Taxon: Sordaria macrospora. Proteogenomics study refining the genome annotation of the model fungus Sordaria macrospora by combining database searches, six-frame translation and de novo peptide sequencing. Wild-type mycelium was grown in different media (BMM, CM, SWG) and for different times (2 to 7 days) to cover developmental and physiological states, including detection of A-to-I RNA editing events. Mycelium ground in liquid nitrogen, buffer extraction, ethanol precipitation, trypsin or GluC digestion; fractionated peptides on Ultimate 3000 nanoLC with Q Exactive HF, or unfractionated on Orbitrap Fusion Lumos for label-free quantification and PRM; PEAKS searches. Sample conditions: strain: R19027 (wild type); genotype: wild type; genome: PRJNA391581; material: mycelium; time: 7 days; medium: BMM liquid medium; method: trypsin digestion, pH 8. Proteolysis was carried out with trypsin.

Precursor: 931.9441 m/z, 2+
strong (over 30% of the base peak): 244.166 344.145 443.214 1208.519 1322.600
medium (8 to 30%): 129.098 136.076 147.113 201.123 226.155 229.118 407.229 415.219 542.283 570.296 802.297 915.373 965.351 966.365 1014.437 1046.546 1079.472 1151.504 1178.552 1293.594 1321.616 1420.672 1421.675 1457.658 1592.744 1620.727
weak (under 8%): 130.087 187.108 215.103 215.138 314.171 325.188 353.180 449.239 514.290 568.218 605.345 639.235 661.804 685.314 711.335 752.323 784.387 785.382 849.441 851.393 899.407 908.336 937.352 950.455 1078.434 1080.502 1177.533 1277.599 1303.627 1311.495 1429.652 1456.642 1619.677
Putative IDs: {"DIDVVLGHDDVDYYPK": "99%"}
Modified residues: none; Calculated monoisotopic mass: 1861.8734 Da; Cleavages seen: 14 of 15; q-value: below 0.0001; Protein: Aldose 1-epimerase (SMACR_05694, A0A8S8ZW59); Residues: 63-78; Taxon: Sordaria macrospora; Measured neutral mass: 1861.874 Da; Residues whose order the peaks leave open: D1-I2
Matched peaks: 147.11 y1 | 244.17 y2 | 407.23 y3 | 570.30 y4 | 685.31 y5 | 784.39 y6 | 899.41 y7 | 1014.44 y8 | 1151.50 y9 | 1208.52 y10 | 1321.62 y11 | 1420.67 y12 | 229.12 b2 | 344.15 b3 | 443.21 b4 | 542.28 b5 | 849.44 b8 | 1178.55 b11 | 1293.59 b12 | 1456.64 b13 | 130.09 y1-17 | 226.16 y2-18 | 201.12 a2 | 415.22 a4 | 514.29 a5 | 187.11 internal DV-28 | 215.10 internal DV | 314.17 internal DVV | 136.08 imm Y